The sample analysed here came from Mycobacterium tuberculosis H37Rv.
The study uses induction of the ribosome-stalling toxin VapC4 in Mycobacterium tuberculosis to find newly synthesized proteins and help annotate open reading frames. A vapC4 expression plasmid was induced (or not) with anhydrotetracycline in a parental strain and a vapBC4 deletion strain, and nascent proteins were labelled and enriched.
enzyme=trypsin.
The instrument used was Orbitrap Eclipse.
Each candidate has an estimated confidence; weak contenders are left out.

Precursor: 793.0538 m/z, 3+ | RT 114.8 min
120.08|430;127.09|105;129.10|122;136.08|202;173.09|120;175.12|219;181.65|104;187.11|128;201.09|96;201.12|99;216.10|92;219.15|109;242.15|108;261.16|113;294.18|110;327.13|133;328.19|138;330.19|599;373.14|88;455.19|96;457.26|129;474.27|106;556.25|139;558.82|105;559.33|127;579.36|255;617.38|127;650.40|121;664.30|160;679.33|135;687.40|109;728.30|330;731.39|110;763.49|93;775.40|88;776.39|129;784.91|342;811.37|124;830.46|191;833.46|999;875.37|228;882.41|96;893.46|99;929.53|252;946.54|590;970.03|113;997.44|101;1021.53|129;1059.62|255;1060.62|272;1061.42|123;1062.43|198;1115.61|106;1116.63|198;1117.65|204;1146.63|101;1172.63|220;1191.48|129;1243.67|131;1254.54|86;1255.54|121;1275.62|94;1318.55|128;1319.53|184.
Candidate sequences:
  RFVTLTDILGAEDAFGDM(ox)DFK | 99%
Elemental formula: C106H161N25O35S; Calculated monoisotopic mass: 2376.1308 Da; Mass error: +3.7 ppm; Matched intensity: 43%; Cleavages seen: 10 of 20; Taxon: Mycobacterium tuberculosis; Neutral mass: 2376.140 Da; Residues the ladder does not order: R1-L5, T6-D7, A11-E12, D13-A14, G16-D17, M18-D19, F20-K21
Interpreted peaks: 294.18 y2; 556.25 y4; 728.30 y6; 875.37 y7; 1061.42 y9; 1318.55 y12; 617.38 b5; 833.46 b7; 946.54 b8; 1059.62 b9; 1116.63 b10; 558.82 b10++; 129.10 y1-H2O; 327.13 y5-H2O++; 664.30 y6-CH4SO; 242.15 LGA internal; 120.08 imm(F); 559.33 b10++ M+1; 1060.62 b9 M+1; 1117.65 b10 M+1